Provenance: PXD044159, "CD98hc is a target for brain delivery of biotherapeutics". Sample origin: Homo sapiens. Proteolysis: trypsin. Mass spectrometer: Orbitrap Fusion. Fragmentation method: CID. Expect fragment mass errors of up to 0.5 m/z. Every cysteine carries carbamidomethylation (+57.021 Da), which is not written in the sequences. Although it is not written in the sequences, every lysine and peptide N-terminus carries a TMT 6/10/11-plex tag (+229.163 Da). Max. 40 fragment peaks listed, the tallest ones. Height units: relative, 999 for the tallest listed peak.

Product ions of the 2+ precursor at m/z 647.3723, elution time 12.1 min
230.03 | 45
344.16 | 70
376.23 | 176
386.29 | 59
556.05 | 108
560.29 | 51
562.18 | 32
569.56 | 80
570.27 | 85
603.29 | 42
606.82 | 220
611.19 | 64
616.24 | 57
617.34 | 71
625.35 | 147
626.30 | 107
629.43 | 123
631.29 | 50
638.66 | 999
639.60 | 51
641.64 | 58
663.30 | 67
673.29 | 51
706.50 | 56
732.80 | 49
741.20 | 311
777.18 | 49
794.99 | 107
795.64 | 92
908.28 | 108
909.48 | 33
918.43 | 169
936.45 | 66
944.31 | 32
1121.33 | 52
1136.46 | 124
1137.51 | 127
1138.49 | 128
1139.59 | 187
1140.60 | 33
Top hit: RMNTGEK - very likely, 95%
Monoisotopic mass: 1292.7277 Da
Error: +1.9 ppm
Bonds covered: 4 of 6
Measured neutral mass: 1292.730 Da
What each peak is: 376.23 = y1; 386.29 = b1; 562.18 = y3; 603.29 = a3; 631.29 = b3; 638.66 = p-H2O^2; 663.30 = y4; 908.28 = y6; 909.48 = y6 isotope; 918.43 = b6